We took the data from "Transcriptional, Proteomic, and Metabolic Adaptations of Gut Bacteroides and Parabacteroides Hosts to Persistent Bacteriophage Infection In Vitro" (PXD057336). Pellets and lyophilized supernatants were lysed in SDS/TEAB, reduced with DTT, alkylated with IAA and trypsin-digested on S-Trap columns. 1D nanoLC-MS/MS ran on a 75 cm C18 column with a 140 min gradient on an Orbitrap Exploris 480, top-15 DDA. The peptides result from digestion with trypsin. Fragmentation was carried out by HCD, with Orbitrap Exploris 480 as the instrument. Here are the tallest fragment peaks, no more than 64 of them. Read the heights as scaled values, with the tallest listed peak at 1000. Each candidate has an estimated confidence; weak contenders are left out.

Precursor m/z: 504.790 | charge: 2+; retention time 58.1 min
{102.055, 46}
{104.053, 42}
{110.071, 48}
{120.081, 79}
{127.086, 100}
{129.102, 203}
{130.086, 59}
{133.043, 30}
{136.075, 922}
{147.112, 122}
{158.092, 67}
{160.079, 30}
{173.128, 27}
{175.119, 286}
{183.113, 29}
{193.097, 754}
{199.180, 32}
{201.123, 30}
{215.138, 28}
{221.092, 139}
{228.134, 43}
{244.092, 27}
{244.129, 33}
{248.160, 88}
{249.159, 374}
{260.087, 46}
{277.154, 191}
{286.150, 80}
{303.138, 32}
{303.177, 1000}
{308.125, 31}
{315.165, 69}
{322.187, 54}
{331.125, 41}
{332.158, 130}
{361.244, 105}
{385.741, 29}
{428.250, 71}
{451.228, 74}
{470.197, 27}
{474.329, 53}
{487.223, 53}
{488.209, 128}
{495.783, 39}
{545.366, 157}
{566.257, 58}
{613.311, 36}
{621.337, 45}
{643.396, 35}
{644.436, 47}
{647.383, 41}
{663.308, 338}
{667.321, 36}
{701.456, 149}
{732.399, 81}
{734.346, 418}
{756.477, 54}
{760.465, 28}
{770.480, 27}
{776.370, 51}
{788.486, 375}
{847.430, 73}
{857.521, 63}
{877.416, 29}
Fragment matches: y(1) = 147.112, y(2) = 248.160, y(3) = 361.244, y(4) = 474.329, y(5) = 545.366, y(6) = 644.436, y(7) = 701.456, y(8) = 788.486, b(2) = 221.092, b(3) = 308.125, y(1)-H2O = 129.102, y(1)-NH3 = 130.086, y(8)-H2O = 770.480, y(8)-H2O²⁺ = 385.741, a(2) = 193.097, precursor-H2O²⁺ = 495.783, int(GVA) = 228.134, int(SGV) = 244.129, int(SGVA) = 315.165, imm(Y) = 136.075
Proposed peptide: GYSGVAILTK
Est. probability: 99%
Other contenders: -
Modifications: none
Elemental formula: C46H77N11O14
Monoisotopic mass: 1007.5651 Da
Bonds covered: 8 of 9
Neutral mass: 1007.565 Da
Stretches of unproven order: G1-Y2
Probable co-eluting peptide: YLAPDEFR [z=2] - y(1) = 175.119, b(2) = 277.154, y(2) = 322.187, y(3) = 451.228, y(4) = 566.257, y(5) = 663.308, y(6) = 734.346, y(7) = 847.430